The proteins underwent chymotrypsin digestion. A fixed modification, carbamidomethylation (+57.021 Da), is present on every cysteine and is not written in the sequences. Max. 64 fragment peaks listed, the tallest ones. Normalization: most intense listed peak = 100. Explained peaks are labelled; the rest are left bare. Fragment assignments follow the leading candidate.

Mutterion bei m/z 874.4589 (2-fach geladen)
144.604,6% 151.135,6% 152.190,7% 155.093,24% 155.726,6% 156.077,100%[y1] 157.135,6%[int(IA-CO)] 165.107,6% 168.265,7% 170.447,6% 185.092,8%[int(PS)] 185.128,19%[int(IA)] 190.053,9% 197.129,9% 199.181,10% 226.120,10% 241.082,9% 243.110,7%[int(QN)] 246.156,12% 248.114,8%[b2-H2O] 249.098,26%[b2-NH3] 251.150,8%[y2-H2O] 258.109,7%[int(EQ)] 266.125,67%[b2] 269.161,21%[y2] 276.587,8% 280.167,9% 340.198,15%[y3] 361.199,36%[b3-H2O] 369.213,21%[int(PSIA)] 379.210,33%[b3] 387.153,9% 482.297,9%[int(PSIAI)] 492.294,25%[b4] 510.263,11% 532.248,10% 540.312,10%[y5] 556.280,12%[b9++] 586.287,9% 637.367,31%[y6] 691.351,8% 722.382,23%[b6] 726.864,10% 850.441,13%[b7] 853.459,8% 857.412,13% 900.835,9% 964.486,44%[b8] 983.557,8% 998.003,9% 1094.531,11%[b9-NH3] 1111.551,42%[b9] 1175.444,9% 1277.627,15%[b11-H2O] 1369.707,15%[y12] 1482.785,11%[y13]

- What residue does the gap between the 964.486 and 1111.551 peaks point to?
  That is a gap of 147.065, so it matches phenylalanine (F) (residue mass 147.068).

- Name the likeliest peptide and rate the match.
  HQLLTEQNFPSIAIH
Match probability: 0.99